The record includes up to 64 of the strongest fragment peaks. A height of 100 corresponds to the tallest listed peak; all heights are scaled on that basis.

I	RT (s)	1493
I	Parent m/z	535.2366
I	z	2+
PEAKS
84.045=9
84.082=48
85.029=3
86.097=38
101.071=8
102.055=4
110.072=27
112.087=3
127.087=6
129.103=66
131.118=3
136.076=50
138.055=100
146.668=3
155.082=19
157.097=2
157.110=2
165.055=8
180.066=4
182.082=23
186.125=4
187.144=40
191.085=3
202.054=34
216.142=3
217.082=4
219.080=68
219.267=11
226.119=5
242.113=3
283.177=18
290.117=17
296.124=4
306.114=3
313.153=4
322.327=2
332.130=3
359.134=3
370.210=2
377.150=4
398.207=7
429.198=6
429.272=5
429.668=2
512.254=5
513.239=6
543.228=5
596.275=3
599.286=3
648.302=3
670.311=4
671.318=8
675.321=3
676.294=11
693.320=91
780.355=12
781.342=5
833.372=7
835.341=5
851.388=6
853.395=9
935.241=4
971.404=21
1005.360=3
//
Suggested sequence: AM(ox)ASPGKDNY
Confidence in the match: 99%
Modified residues: oxidation on M2
Molecular formula: C44H68N12O17S
Bond coverage: 5 of 9
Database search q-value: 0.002
Taxon: Homo sapiens
Observed mass: 1068.459 Da
Order taken from the database: A1-M2, P5-D8
Marked peaks:
m/z 182.082: y1
m/z 296.124: y2
m/z 693.320: y6
m/z 780.355: y7
m/z 851.388: y8
m/z 219.080: b2
m/z 290.117: b3
m/z 377.150: b4
m/z 676.294: y6-NH3
m/z 155.082: b2-CH4SO
m/z 226.119: b3-CH4SO
m/z 313.153: b4-CH4SO
m/z 191.085: a2
m/z 242.113: internal SPG
m/z 283.177: internal PGK
m/z 306.114: internal M(ox)AS
m/z 370.210: internal SPGK
m/z 398.207: internal PGKD
m/z 84.082: immonium K-NH3
m/z 136.076: immonium Y

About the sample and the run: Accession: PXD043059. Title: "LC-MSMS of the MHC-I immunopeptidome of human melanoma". Taxonomy: Homo sapiens. Sample preparation did not include digestion with a protease. Spectrometer: orbitrap.